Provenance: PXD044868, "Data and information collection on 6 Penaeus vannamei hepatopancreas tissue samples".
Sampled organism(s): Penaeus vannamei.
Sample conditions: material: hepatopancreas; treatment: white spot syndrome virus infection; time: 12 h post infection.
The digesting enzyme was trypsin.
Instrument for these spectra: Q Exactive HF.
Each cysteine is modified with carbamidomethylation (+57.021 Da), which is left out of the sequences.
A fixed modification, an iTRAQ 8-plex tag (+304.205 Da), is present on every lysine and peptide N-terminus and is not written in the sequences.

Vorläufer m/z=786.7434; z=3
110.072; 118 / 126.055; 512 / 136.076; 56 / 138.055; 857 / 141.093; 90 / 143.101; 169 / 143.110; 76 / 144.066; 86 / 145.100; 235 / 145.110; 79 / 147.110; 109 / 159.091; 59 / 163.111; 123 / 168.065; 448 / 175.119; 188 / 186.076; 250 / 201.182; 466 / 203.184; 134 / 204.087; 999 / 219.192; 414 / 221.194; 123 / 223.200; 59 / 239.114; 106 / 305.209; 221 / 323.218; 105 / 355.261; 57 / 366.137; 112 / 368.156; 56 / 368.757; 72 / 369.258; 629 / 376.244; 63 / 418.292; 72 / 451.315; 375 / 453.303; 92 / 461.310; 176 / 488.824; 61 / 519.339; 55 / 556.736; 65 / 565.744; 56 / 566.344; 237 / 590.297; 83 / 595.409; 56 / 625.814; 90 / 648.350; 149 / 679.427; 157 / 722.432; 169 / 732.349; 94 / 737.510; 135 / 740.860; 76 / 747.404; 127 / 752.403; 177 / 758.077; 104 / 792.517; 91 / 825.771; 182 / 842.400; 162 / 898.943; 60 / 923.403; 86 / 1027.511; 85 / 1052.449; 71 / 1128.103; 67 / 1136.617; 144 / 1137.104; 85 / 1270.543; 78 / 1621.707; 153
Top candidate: KPAAGSWECDTCLVR
Confidence: 0.90
Runners-up: -
Chemical formula: C87[13C]14H164N28[15N]2O30S2
Matched intensity: 15%
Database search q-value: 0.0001
Observed mass: 2357.208 Da
Specificity: one end was not made by the enzyme
Residues the ladder does not order: P2-A3, G5-W7, C9-D10, T11-V14
Peaks accounted for: 159.091 (Imm-W); 175.119 (y1); 369.258 (b1(2+)); 453.303 (b3(2+)); 488.824 (b4(2+)); 648.350 (y5); 737.510 (b1); 923.403 (y7); 1052.449 (y8); 1621.707 (y14)